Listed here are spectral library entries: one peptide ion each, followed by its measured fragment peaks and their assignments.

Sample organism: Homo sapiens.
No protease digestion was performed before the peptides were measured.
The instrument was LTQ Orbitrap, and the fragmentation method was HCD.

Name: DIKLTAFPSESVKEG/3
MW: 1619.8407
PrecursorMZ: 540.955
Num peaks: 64
110.071 115
120.080 999 immonium F
129.102 801
130.065 52
136.075 97
157.097 72 PS-CO internal
159.091 59
166.086 49
167.081 43 PS-H2O internal
173.128 49
185.091 85 PS internal
187.071 127 y2-H2O
195.112 37
201.123 122 a2
217.081 46 SE internal
228.170 57 VK internal
231.148 39
240.133 39
249.097 42
268.164 46
286.102 52 SES-H2O internal
296.123 72 PSE-H2O internal
301.057 57
304.113 43 SES internal
314.133 51 PSE internal
333.176 245 y3
357.211 37 b3
379.189 39
383.155 64
385.170 60
396.259 50
401.166 70 PSES internal
414.270 128 KLTA internal
416.705 334 y8²⁺
432.244 44 y4
444.245 43 ESVK internal
452.286 40 b4-H2O
470.298 42 b4
472.239 47
482.223 79
500.235 51 PSESV internal
511.287 45
519.276 129 y5
533.344 41
543.328 52
553.333 38 b5-H2O
561.338 204
571.341 40 b5
624.370 101 b6-H2O
628.328 43 PSESVK internal
630.307 36 y6-H2O
642.380 266 b6
648.318 98 y6
660.318 84
684.408 37
717.337 41 y7-H2O
735.350 254 y7
739.362 38
745.335 120
757.372 42
771.439 50 b7-H2O
789.449 142 b7
814.393 87 y8-H2O
832.402 229 y8
ID confidence: 99%

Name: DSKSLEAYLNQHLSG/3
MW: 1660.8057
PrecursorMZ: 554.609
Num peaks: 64
110.071 115 immonium H
119.049 39
120.080 101
129.102 261
133.060 29
136.075 999 immonium Y
159.091 28
163.071 70 y2
173.128 35 SL-CO internal
187.107 143
201.123 42 SL internal
207.112 60 y4²⁺
223.154 46 HL-CO internal
249.097 45
249.159 64
251.149 119 HL internal
313.149 38 b3-H2O
331.158 28 b3
336.801 36
356.191 27 LNQ internal
362.156 70
363.139 50
379.209 32 QHL internal
380.166 188 NQH internal
383.191 27
395.203 29 y4-H2O
400.181 38 b4-H2O
401.202 49 SLEA internal
402.199 29
413.213 183 y4
418.191 40 b4
448.229 33
465.256 74
476.223 61
493.250 214 LNQH internal
513.267 42 b5-H2O
515.983 28
523.263 45 y5-H2O
524.240 40 y5-NH3
529.296 72
531.276 41 b5
541.271 41 y5
578.340 45
580.282 57
606.333 108
620.274 30
630.835 40
638.288 63 y6-NH3
642.308 55 b6-H2O
655.314 285 y6
660.318 139 b6
666.282 30
692.359 46
693.362 46
695.335 40
703.357 31 a7
713.344 139 b7-H2O
723.869 142
731.355 316 b7
751.370 36 y7-NH3
768.398 194 y7
876.406 72 b8-H2O
894.417 151 b8
931.462 34 y8
ID confidence: 99%

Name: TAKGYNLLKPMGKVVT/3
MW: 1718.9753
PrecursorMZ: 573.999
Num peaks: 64
110.071 121
115.086 29
116.070 94
120.065 34 y1
120.080 133
129.102 999
130.049 28
130.065 43
133.060 32
136.075 165 immonium Y
145.097 104 a2
147.076 32
159.091 50
171.112 40
171.149 43
173.091 53 b2
183.149 31
185.164 31
186.123 81
187.144 29
200.139 40
201.123 29 y2-H2O
215.138 34 y4-NH3²⁺
219.133 59 y2
226.154 36
227.102 35
233.163 30
242.185 38
335.133 40 GYN internal
336.803 33
366.209 49 y7²⁺
414.216 118 KPMG internal
448.218 46 GYNL internal
495.273 57
513.284 100 PMGKV internal
542.310 29
561.298 28
576.312 35
584.361 37
610.282 31
612.353 108 PMGKVV internal
615.854 44
635.310 47 b6
641.383 35
651.875 38
654.232 106
655.398 32
656.381 34
665.389 39
689.398 79
698.387 43
701.896 76 b13²⁺
705.891 35
706.396 36
706.898 56
726.363 74
731.414 130 y7
740.453 32
748.397 86 b7
751.434 30 b14²⁺
762.436 84
767.317 77
859.504 46 y8
861.481 59 b8
ID confidence: 99%